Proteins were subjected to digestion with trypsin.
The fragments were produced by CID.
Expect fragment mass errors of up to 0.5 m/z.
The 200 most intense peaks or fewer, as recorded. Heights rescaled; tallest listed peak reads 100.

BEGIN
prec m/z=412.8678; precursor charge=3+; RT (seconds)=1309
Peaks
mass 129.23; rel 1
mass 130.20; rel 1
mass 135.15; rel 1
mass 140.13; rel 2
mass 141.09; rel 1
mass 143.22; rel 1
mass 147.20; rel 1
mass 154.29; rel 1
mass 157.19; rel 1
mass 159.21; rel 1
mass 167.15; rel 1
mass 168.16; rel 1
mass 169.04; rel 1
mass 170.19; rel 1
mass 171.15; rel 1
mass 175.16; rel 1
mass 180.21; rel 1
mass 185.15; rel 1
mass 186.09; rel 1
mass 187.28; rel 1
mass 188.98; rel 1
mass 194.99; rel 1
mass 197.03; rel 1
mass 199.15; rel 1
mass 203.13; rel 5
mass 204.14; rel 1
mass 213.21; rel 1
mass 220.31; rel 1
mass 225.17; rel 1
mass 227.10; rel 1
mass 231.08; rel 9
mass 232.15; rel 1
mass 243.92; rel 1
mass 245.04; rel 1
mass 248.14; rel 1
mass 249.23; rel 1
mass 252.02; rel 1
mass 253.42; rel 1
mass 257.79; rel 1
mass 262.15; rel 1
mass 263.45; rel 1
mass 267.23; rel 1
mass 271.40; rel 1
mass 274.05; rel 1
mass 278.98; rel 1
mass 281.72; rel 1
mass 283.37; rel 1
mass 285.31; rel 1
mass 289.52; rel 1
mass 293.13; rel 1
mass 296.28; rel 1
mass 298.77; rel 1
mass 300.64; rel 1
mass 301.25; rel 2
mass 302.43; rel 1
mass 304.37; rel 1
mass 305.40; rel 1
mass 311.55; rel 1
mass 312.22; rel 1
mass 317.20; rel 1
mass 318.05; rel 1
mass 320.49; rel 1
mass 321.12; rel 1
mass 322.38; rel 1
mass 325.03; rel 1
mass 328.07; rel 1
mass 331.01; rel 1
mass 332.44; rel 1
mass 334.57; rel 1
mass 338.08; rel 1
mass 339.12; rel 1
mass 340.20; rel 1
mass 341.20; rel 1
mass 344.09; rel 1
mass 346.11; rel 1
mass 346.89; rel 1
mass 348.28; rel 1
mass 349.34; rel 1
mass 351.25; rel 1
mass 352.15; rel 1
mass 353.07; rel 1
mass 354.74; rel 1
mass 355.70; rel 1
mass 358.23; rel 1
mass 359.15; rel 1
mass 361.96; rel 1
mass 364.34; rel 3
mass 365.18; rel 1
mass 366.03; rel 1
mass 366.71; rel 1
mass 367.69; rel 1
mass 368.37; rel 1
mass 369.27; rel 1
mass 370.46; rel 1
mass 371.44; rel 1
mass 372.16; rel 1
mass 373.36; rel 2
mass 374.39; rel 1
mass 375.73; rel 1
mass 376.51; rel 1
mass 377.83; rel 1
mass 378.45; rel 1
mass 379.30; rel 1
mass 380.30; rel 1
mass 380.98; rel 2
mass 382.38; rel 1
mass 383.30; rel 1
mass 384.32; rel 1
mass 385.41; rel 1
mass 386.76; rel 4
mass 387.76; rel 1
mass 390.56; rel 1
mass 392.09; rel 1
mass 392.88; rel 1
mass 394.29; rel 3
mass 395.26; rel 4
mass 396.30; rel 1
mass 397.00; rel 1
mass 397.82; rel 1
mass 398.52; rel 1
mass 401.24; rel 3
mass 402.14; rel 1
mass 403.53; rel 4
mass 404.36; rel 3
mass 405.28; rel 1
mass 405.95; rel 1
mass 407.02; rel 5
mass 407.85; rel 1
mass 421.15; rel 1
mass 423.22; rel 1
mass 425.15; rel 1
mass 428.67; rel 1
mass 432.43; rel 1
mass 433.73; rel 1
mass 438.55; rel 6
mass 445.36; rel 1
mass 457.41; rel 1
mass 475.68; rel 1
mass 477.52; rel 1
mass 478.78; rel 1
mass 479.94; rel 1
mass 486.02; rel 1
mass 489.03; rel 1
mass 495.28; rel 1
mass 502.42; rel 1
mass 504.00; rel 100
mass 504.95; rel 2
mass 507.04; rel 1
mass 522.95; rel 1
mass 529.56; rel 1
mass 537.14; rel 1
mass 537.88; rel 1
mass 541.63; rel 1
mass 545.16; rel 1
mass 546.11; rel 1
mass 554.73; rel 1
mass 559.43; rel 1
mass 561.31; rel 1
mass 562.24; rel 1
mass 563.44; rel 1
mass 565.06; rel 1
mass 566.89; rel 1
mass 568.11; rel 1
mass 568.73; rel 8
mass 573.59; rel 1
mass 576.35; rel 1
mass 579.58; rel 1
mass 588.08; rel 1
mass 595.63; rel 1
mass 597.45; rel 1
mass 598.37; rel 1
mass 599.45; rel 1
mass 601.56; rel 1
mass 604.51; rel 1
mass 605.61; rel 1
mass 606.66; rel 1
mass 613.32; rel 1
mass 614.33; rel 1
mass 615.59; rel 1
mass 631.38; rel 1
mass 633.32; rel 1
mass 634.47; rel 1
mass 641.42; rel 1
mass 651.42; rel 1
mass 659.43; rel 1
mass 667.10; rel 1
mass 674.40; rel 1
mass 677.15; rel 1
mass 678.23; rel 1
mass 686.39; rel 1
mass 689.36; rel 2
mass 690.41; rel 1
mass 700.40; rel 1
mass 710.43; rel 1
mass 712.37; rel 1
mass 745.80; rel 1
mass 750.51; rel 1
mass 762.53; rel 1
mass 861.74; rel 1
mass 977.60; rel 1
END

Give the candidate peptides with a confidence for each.
TEMDRTELNK
Conf.: 98%

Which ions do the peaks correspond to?
438.55 -> y(7)(2+), 504.00 -> y(8)(2+), 568.73 -> y(9)(2+), 231.08 -> b(2), 203.13 -> a(2), 407.02 -> precursor-18(3+)